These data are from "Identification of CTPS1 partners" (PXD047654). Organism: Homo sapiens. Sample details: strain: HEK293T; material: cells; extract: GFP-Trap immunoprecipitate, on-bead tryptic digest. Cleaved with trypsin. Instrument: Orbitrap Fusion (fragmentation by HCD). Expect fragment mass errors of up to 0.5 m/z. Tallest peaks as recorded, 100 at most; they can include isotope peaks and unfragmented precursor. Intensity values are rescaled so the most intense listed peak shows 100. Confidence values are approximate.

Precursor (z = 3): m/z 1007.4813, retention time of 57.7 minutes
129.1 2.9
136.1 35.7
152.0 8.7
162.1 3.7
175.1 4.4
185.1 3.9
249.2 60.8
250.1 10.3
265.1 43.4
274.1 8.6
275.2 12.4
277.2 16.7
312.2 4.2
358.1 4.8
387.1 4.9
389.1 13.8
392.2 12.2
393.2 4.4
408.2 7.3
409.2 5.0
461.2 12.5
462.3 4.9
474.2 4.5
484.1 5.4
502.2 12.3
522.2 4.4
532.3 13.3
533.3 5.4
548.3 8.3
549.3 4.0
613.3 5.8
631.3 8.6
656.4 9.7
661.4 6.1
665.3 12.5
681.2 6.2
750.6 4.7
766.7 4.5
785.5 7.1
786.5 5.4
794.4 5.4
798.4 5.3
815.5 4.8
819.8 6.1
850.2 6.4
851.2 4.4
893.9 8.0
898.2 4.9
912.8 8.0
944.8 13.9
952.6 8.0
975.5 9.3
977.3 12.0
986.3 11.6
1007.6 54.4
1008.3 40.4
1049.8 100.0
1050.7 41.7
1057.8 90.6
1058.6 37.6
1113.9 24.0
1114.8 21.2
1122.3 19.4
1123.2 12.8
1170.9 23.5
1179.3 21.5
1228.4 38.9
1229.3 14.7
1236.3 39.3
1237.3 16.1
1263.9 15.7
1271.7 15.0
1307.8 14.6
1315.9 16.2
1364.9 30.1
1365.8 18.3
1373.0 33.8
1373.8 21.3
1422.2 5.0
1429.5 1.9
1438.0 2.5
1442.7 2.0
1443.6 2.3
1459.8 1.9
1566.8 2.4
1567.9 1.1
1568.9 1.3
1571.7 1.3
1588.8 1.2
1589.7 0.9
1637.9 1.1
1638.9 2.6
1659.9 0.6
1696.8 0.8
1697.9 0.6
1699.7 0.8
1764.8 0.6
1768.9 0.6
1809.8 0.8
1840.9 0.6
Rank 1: YLNFQQQKEIPDSAESLFSENETFR
Confidence in the match: favoured, 75%
Could also be: none of these (outside chance, 25%)
Neutral mass: 3019.422 Da
Interpreted peaks: 1049.8 y18^2+, 249.2 a2, 136.1 Imm-Y, 1373.0 y23^2+, 1113.9 b19^2+ or y19^2+, 277.2 b2, 1315.9 y22^2+, 977.3 y17-H2O^2+ or y17-NH3^2+, 986.3 y17^2+, 794.4 b6, 175.1 y1